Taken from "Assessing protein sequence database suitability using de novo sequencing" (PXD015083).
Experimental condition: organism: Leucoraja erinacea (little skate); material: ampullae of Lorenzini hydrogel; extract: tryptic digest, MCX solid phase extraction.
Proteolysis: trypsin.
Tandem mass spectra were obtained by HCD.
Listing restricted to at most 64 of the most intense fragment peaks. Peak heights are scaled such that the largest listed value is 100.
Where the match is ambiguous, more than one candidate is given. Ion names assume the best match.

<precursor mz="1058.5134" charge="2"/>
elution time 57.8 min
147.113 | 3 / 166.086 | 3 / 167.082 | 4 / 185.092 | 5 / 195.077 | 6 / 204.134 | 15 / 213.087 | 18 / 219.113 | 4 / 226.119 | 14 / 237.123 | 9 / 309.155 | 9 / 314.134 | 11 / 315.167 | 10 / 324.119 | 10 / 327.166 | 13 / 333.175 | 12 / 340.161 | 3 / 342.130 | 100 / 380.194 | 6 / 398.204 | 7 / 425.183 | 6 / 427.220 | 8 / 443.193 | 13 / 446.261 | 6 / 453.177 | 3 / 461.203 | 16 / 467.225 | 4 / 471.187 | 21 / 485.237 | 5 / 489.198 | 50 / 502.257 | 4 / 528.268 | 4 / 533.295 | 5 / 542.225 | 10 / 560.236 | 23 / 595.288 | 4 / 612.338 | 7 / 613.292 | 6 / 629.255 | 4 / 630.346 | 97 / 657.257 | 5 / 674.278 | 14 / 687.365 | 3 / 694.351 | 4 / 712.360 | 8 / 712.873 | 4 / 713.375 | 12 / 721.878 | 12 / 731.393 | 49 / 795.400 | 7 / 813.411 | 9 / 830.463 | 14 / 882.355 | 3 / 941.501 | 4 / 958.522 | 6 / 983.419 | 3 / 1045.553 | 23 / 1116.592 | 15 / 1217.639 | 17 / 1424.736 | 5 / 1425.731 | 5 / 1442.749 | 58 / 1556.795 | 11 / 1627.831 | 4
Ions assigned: 147.113 [y1], 204.134 [y2], 333.175 [y3], 446.261 [y4], 533.295 [y5], 630.346 [y6], 731.393 [y7], 830.463 [y8], 958.522 [y9], 1045.553 [y10], 1116.592 [y11], 1217.639 [y12], 1442.749 [y14], 721.878 [y14²⁺], 1556.795 [y15], 1627.831 [y16], 213.087 [b2], 342.130 [b3], 489.198 [b4], 560.236 [b5], 674.278 [b6], 315.167 [y3-H2O], 612.338 [y6-H2O], 941.501 [y9-NH3], 1424.736 [y14-H2O], 1425.731 [y14-NH3], 712.873 [y14-H2O²⁺], 195.077 [b2-H2O], 324.119 [b3-H2O], 471.187 [b4-H2O], 542.225 [b5-H2O], 657.257 [b6-NH3], 983.419 [b9-NH3], 185.092 [a2], 314.134 [a3], 461.203 [a4], 219.113 [FA internal], 226.119 [PQ internal], 309.155 [PQT-H2O internal], 327.166 [PQT internal], 340.161 [NPQ internal], 398.204 [PQTA internal], 427.220 [PSLE internal], 485.237 [PQTAS internal], 613.292 [PQTASQ internal]
Best match: [Delta:H(2)C(2)]-EGEFANPQTASQVTPSLEGK
Posterior probability: 0.85
Not ruled out: something unlisted - 0.15
Monoisotopic mass: 2115.0120 Da
Precursor mass error: +0.1 ppm
Intensity explained: 87%
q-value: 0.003
Residues whose order the peaks leave open: E1-G2, P7-Q8